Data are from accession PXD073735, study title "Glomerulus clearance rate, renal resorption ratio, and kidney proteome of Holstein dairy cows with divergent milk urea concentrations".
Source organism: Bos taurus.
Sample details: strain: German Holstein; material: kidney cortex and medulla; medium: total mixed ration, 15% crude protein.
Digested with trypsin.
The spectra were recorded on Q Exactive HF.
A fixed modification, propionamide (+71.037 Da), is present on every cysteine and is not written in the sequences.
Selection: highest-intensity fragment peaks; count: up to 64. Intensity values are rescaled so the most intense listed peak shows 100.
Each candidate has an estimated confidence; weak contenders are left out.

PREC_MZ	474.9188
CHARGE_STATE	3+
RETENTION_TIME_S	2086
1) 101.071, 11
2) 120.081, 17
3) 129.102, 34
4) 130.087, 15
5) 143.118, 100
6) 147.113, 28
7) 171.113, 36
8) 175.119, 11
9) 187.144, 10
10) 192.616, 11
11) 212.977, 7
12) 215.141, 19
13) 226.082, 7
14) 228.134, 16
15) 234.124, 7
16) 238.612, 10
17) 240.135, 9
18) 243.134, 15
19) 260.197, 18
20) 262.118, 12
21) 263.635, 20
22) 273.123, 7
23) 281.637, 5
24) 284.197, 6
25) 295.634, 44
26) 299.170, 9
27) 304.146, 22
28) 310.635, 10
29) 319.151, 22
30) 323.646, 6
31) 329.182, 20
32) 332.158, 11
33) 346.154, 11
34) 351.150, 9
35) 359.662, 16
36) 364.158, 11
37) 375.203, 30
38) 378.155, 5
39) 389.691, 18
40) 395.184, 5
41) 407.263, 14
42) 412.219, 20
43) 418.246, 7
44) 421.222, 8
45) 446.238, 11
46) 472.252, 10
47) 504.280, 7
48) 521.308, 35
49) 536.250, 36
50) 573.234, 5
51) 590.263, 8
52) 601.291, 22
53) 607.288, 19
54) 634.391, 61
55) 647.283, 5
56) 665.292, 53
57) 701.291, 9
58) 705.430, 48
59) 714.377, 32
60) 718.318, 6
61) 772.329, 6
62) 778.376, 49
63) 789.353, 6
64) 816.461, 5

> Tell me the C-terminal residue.
Lysine (K).

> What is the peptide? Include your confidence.
KEAM(ox)NQALNFIK - secure, 99%

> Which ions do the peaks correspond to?
101.071 Q immonium; 120.081 F immonium; 129.102 y1-H2O; 130.087 y1-NH3; 147.113 y1; 238.612 b4++; 240.135 b2-H2O; 260.197 y2; 295.634 b5++; 299.170 ALN internal; 329.182 b3; 351.150 b6-NH3++; 359.662 b6++; 375.203 LNF internal; 395.184 b7++; 407.263 y3; 412.219 b4-CH4SO; 446.238 ALNF internal; 504.280 y4-NH3; 521.308 y4; 573.234 b5-NH3; 590.263 b5; 634.391 y5; 701.291 b6-NH3; 705.430 y6; 718.318 b6; 772.329 b7-NH3; 789.353 b7; 816.461 y7-NH3
Likely also present: GILEDM(ox)VR (2+), giving 171.113 b2; 175.119 y1; 284.197 b3; 421.222 y3; 536.250 y4; 665.292 y5; 778.376 y6